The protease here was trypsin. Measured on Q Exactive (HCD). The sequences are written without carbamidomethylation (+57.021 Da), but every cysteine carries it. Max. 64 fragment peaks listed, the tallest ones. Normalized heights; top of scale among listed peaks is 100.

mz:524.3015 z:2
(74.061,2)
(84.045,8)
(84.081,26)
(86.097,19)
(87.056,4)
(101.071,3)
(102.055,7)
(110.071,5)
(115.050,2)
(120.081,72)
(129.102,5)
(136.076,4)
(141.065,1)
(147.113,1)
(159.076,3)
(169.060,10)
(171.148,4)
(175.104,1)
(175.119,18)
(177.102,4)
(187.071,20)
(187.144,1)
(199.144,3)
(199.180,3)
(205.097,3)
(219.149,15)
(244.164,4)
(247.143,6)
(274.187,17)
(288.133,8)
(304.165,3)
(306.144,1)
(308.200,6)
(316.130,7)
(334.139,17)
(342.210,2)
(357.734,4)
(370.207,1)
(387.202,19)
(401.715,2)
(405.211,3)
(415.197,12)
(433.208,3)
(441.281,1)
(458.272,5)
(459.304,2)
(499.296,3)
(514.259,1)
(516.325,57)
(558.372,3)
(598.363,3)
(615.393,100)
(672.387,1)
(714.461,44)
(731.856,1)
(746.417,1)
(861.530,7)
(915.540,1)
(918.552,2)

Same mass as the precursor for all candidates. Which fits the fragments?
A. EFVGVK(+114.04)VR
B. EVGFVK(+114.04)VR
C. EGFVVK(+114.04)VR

Choice C (EGFVVK(+114.04)VR).

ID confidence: very strong, 99%
Ions assigned: [(175.119, "y1"), (274.187, "y2"), (516.325, "y3"), (615.393, "y4"), (308.200, "y4 2+"), (714.461, "y5"), (357.734, "y5 2+"), (861.530, "y6"), (918.552, "y7"), (187.071, "b2"), (334.139, "b3"), (433.208, "b4"), (499.296, "y3-NH3"), (598.363, "y4-NH3"), (169.060, "b2-H2O"), (316.130, "b3-H2O"), (415.197, "b4-H2O"), (102.055, "a1"), (159.076, "a2"), (306.144, "a3"), (405.211, "a4"), (171.148, "int. VV-CO"), (177.102, "int. GF-CO"), (199.144, "int. VV"), (205.097, "int. GF"), (219.149, "int. FV-CO"), (247.143, "int. FV"), (304.165, "int. GFV"), (441.281, "int. VVK(+114.04)"), (84.045, "imm E-H2O"), (120.081, "imm F")]